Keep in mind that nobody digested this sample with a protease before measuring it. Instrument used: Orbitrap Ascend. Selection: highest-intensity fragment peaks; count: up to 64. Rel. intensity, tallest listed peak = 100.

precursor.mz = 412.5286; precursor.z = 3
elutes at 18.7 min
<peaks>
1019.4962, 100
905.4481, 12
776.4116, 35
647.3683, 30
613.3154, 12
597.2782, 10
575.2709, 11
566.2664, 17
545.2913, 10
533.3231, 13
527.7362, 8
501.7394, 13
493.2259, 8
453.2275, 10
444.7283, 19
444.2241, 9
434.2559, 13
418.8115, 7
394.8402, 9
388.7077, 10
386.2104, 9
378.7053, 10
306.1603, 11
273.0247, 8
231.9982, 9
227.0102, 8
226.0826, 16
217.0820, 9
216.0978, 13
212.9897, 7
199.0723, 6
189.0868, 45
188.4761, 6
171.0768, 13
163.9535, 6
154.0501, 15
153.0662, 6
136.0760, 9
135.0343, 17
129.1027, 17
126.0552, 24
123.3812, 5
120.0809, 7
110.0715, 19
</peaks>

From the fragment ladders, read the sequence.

The precursor at m/z 412.5286 with charge 3+ has a neutral mass of 1234.564 Da.

Beginning at water plus a proton (19.018), read the y ions from the C-terminus:
y2 306.1603: +287.1425 = a gap that may be M + R, or T + W (this step gives no order)
y3 434.2559: +128.0956 = K
y4 533.3231: +99.0672 = V
y5 647.3683: +114.0452 = N
y6 776.4116: +129.0433 = E
y7 905.4481: +129.0365 = E
y8 1019.4962: +114.0481 = N
Mass difference, last y ion to MH+: 216.08 = a gap that may be C + L/I, or D + T, or E + S (this step gives no order)

Sequence with mass gaps: (216.08 Da)NEENVK(287.1425 Da).

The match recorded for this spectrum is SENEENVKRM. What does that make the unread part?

SE accounts for the 216.08 gap (calc. 216.075).
RM accounts for the 287.1425 gap (calc. 287.142).
Whole peptide: calculated 1234.561 Da, measured 1234.564.

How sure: 99%
Ion assignments:
ion	m/z
a2	189.09
b2-H2O	199.07
b2	217.08
y2	306.16
y6²⁺	388.71
y3	434.26
y7-H2O²⁺	444.22
y7²⁺	453.23
y8-NH3²⁺	501.74
y4	533.32
y9-NH3²⁺	566.27
y5	647.37
y6	776.41
y7	905.45
y8	1019.50